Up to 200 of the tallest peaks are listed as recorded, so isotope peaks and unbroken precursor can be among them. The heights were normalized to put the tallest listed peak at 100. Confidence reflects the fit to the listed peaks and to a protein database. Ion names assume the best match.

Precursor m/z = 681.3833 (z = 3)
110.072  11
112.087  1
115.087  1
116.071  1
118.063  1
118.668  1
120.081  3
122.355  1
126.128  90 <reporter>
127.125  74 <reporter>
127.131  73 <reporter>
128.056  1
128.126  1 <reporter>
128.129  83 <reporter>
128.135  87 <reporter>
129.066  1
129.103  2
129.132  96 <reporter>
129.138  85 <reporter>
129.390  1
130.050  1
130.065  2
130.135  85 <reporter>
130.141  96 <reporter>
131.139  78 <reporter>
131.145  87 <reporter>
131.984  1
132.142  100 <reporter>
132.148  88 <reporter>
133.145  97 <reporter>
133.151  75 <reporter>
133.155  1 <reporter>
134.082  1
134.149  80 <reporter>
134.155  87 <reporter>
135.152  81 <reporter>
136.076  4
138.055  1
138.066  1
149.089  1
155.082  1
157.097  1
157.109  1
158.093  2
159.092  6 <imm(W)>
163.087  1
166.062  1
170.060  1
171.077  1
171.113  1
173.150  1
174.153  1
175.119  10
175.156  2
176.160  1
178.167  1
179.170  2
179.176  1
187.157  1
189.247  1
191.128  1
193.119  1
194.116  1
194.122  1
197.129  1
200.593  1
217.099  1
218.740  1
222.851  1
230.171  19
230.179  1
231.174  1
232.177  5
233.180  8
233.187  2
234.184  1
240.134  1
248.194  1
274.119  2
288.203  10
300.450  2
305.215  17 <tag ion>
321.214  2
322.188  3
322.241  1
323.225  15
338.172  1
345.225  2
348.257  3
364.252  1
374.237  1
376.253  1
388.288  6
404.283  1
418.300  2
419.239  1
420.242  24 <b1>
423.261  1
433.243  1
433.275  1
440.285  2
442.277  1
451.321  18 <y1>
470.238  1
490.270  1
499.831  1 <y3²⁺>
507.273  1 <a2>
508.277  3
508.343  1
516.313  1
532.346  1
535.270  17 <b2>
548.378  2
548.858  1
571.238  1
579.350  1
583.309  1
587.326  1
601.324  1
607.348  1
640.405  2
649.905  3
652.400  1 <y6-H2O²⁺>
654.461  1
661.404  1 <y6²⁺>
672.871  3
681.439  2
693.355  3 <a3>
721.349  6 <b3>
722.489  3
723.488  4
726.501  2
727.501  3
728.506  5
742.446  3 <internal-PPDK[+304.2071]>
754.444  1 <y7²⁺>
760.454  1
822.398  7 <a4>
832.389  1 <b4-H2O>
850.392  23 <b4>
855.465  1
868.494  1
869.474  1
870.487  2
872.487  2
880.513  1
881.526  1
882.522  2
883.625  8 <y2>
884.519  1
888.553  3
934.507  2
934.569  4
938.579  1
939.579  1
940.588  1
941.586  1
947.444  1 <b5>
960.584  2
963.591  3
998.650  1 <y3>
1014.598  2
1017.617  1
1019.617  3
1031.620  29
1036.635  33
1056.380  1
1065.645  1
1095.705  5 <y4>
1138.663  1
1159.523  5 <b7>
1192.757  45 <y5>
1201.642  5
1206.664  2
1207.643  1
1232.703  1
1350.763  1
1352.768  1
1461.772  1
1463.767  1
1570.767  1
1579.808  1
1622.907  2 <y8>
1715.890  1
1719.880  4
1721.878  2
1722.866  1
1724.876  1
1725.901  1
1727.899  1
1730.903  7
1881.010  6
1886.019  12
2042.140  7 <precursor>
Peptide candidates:
#1 [+304.2071]-N[+0.9840]DWEPPDK[+304.2071]K[+304.2071]: confident
Mods: a TMTpro tag on the N-terminus, deamidation on N1, a TMTpro tag on K8 and a TMTpro tag on K9; Molecular formula: C74[13C]21H147N15[15N]6O27; Precursor mass error: -1.0 ppm; Matched intensity: 83%; Bond coverage: 8 of 8; Source protein: Sorbin and SH3 domain-containing protein 1 (SORBS1, Q9BX66); Residues: 514-522; Species: Homo sapiens

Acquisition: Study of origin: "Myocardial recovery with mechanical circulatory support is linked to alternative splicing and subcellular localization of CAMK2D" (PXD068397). This sample is of Homo sapiens origin. Heart tissue reduced/alkylated (TCEP, chloroacetamide), SP3 Lys-C/trypsin digestion, TiO2 then Fe-NTA phosphopeptide enrichment, TMTpro labelling, high-pH reversed-phase fractionation into 12 fractions, nanoLC C18 on Q Exactive HF-X, DDA top15 HCD. Proteins were cut into peptides with trypsin. Instrument for these spectra: Q Exactive HF-X. Peaks come from MaxQuant's processed lists, in which most multiply charged fragments are given as 1+.